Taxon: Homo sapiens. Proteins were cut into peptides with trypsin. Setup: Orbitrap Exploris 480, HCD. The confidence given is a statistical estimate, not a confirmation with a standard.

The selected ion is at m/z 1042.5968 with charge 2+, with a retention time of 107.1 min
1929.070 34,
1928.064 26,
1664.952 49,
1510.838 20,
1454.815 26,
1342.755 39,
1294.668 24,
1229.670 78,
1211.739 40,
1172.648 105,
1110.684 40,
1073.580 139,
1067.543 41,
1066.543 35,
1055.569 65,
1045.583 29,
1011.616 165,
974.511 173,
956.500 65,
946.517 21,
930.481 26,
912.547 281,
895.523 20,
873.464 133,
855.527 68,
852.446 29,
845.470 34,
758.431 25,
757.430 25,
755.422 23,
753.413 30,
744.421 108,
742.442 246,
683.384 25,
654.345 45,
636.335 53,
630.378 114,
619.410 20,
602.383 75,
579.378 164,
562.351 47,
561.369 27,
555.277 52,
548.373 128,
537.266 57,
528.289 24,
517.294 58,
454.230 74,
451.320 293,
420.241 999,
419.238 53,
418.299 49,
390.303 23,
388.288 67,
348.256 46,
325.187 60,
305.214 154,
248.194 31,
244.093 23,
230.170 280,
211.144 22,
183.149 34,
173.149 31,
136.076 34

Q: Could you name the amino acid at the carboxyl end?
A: Lysine (K).

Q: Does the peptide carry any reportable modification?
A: Yes, a TMTpro tag on the N-terminus and a TMTpro tag on K13.

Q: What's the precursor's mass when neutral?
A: 2083.179 Da, calculated as (m/z − 1.00728) × 2.

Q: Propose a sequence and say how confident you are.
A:
* [+304.2071]-DPLNETVVGLYQK[+304.2071] [99%]

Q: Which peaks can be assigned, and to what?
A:
y1	451.320
y2	579.378
y3	742.442
y4	855.527
y5	912.547
y6	1011.616
y7	1110.684
y8	1211.739
y10	1454.815
y12	1664.952
b1	420.241
b2	517.294
b3	630.378
b4	744.421
b5	873.464
b6	974.511
b7	1073.580
b8	1172.648
b9	1229.670
b10	1342.755
y2-H2O	561.369
y2-NH3	562.351
y5-NH3	895.523
b6-H2O	956.500
b7-H2O	1055.569
a3	602.383
a5	845.470
a6	946.517
a7	1045.583
int. PL-CO	183.149
int. PL	211.144
int. NE	244.093
int. PLN	325.187
int. PLNE	454.230
int. PLNET	555.277
int. PLNETV	654.345
imm(Y)	136.076
cleaved tag	305.214